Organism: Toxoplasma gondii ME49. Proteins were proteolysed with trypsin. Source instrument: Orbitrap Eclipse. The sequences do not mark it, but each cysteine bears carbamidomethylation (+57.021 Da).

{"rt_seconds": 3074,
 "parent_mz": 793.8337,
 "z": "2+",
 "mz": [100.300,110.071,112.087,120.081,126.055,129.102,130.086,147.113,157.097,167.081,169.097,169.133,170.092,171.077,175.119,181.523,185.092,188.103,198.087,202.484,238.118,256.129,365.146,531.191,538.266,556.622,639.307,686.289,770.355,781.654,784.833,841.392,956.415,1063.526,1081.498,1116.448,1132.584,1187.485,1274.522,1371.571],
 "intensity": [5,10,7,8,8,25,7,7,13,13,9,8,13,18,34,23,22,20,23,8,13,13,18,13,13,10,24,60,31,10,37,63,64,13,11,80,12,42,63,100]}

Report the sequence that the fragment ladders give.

Taking the precursor at m/z 793.8337 with its charge of 2+, we get a neutral mass of 1585.653 Da.

y ladder, starting at 19.018 for water plus a proton, read from the C-terminus:
y1 175.119: +156.101 = R
y? 538.266: +363.147 = residues left unassigned
y? 639.307: +101.041 = T
y? 770.355: +131.048 = M
y? 841.392: +71.037 = A
y? 956.415: +115.023 = D
y? 1116.448: +160.033 = C(+57.02)
y? 1187.485: +71.037 = A
y? 1274.522: +87.037 = S
y? 1371.571: +97.049 = P
The gap from the last y ion to the whole peptide (MH+) is 215.09, which corresponds to a gap that could be N + T, or Q + S

These singly charged ions give only part of the sequence: [215.09 Da]PSACDAMT[363.147 Da]R.

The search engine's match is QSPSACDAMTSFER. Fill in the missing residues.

Gap 215.09 -> QS (215.091)
Gap 363.147 -> SFE (363.143)
Peptide mass: 1585.650 Da (calculated).

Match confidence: very strong
Matched peaks:
112.087  R-NH3 immonium
120.081  F immonium
157.097  internal SP-CO
167.081  internal SP-H2O
175.119  y1
185.092  internal SP
188.103  a2
198.087  b2-H2O
238.118  internal PSA-H2O
256.129  internal PSA
531.191  internal PSACD
538.266  y4
639.307  y5
686.289  y12^2
770.355  y6
784.833  parent-H2O^2
841.392  y7
956.415  y8
1116.448  y9
1187.485  y10
1274.522  y11
1371.571  y12